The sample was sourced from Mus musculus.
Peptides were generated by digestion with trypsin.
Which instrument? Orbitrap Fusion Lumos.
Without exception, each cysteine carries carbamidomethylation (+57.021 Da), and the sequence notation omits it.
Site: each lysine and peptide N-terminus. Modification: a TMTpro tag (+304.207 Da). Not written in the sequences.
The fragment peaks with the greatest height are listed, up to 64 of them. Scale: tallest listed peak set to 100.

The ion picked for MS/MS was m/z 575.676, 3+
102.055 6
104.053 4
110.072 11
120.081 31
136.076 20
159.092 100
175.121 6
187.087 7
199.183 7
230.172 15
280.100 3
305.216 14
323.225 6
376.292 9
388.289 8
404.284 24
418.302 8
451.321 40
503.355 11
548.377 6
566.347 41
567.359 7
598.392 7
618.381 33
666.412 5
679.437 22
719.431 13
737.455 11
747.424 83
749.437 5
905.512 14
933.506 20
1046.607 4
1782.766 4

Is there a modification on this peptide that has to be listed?
The answer is no.

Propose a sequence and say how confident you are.
  VVDEWLLDK [99%]

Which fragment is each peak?
451.321 y1 +K; 566.347 y2 +D; 679.437 y3 +L; 404.284 b1 +V; 503.355 b2 +V; 618.381 b3 +D; 747.424 b4 +E; 933.506 b5 +W; 376.292 a1; 719.431 a4; 905.512 a5; 102.055 immonium E; 159.092 immonium W; 305.216 tag ion